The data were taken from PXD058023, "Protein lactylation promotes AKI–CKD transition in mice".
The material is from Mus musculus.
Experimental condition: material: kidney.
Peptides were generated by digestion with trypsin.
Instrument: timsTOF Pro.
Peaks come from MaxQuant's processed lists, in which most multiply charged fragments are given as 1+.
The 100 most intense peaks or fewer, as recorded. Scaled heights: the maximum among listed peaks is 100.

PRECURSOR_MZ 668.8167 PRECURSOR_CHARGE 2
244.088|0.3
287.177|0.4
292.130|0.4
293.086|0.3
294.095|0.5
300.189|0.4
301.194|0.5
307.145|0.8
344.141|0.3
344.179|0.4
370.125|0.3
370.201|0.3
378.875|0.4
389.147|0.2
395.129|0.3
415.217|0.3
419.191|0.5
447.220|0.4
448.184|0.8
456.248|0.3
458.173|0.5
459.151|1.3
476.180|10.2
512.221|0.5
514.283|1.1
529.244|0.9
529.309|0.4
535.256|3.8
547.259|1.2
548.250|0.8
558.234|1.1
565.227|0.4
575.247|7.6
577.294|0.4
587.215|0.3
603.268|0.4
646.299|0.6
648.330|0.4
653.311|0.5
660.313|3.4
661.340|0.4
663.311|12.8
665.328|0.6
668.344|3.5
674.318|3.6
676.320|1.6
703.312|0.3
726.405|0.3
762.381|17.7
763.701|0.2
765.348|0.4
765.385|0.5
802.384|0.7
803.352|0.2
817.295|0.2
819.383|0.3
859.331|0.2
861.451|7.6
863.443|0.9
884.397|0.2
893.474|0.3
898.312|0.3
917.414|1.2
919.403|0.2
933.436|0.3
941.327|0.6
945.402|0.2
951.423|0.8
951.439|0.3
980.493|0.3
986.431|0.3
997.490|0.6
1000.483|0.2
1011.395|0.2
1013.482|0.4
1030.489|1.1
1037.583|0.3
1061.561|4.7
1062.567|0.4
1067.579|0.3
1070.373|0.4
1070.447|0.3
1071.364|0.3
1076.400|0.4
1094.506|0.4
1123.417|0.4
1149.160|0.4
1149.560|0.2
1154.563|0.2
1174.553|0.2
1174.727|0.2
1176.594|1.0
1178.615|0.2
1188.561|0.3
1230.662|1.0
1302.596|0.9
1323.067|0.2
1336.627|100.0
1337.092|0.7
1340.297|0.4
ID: C(+57.02)DK(+72.02)VVQDLC(+57.02)K
Confidence in the match: fairly confident
Mods: carbamidomethylation on C1, lactylation on K3 and carbamidomethylation on C9
Molecular formula: C54H93N15O20S2
Calculated mass: 1335.6163 Da
Mass error: +1.9 ppm
Explained intensity: 82%
Backbone bonds with an ion: 7 of 9
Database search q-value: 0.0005
Protein's organism: Mus musculus
Neutral mass: 1335.619 Da
Peak identities:
ion	m/z
y2	307.15
internal DLC(+57.02)	389.15
internal DK(+72.02)V	415.22
a3	448.18
internal VQDL	456.25
b3-H2O	458.17
b3-NH3	459.15
b3	476.18
internal DK(+72.02)VV	514.28
y4	535.26
a4	547.26
b4	575.25
y5	663.31
b5	674.32
y6	762.38
b6	802.38
y7	861.45
b8	1030.49
y8	1061.56
y8 M+1	1062.57
y9	1176.59
precursor	1336.63